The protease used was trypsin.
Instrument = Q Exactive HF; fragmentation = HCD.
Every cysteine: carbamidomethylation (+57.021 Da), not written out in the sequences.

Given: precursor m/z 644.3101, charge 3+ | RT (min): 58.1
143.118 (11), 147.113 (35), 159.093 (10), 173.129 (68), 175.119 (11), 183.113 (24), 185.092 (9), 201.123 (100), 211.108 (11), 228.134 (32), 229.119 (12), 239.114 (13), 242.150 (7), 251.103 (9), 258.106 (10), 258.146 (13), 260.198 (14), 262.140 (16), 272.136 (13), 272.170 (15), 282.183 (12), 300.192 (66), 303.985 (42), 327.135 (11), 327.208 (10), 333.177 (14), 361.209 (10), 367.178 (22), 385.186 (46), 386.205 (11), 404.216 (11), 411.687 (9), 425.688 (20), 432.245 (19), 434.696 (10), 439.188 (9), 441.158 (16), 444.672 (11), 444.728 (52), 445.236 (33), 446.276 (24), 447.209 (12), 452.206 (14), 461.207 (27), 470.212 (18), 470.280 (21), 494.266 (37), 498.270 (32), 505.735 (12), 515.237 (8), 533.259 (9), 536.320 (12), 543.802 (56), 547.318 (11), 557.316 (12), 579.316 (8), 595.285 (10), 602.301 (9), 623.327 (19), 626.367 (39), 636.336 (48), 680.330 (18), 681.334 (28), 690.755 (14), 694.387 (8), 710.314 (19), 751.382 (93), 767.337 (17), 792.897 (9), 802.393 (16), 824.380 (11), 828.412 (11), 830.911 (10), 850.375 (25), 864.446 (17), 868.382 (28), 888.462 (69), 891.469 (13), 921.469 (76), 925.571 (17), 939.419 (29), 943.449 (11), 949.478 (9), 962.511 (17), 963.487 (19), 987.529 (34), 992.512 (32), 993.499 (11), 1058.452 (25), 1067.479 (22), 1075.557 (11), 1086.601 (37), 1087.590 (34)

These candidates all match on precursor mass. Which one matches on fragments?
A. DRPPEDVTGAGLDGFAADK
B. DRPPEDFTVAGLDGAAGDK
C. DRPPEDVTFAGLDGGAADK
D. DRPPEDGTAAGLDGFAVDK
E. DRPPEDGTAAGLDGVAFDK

Candidate D. Count of matched b and y ions: 7 for A, 5 for B, 7 for C, 19 for D and 17 for E.

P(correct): 0.99
Assigned peaks: y1 (147.113) | internal AGL (242.150) | y2 (262.140) | b2 (272.136) | y3 (361.209) | y7-H2O(2+) (367.178) | b8-H2O(2+) (425.688) | y4 (432.245) | b8(2+) (434.696) | b9-H2O(2+) (461.207) | b9(2+) (470.212) | b10(2+) (505.735) | y5 (579.316) | b5 (595.285) | y13-H2O(2+) (602.301) | y6 (636.336) | b6 (710.314) | b7 (767.337) | b8-H2O (850.375) | y8 (864.446) | b8 (868.382) | y9 (921.469) | b9 (939.419) | y10 (992.512) | b11 (1067.479)